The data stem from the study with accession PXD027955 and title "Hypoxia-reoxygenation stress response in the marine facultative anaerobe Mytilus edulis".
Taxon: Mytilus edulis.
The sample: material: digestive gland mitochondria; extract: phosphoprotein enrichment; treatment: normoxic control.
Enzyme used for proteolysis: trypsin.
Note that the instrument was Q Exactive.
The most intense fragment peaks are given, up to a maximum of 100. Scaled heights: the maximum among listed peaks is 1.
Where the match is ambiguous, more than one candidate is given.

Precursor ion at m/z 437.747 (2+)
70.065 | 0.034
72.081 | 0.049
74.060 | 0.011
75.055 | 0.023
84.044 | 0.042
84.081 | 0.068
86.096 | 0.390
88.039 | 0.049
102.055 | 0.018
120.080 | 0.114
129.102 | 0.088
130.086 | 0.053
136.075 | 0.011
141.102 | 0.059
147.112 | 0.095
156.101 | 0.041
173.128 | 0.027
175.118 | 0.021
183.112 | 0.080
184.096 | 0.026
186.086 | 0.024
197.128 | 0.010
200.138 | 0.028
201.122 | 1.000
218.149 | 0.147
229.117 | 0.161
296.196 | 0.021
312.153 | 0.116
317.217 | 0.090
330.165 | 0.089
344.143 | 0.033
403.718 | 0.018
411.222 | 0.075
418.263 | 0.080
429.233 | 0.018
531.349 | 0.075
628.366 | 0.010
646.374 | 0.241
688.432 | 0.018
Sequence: DLDLTVAK (confident)
Modified residues: none
Chemical formula: C38H67N9O14
Calculated mass: 873.4807 Da
Share of listed intensity explained: 81%
Bond coverage: 6 of 7
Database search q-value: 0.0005
Organism: Mytilus edulis
Measured neutral mass: 873.479 Da
Residues whose order the peaks leave open: D1-L2
What each peak is: 147.112 -> y1, 218.149 -> y2, 317.217 -> y3, 418.263 -> y4, 531.349 -> y5, 646.374 -> y6, 229.117 -> b2, 344.143 -> b3, 129.102 -> y1-H2O, 130.086 -> y1-NH3, 200.138 -> y2-H2O, 628.366 -> y6-H2O, 88.039 -> a1, 201.122 -> a2, 429.233 -> p-NH3^2+, 312.153 -> internal DLT-H2O, 330.165 -> internal DLT, 72.081 -> imm(V), 74.060 -> imm(T), 84.081 -> imm(K-NH3), 86.096 -> imm(L/I)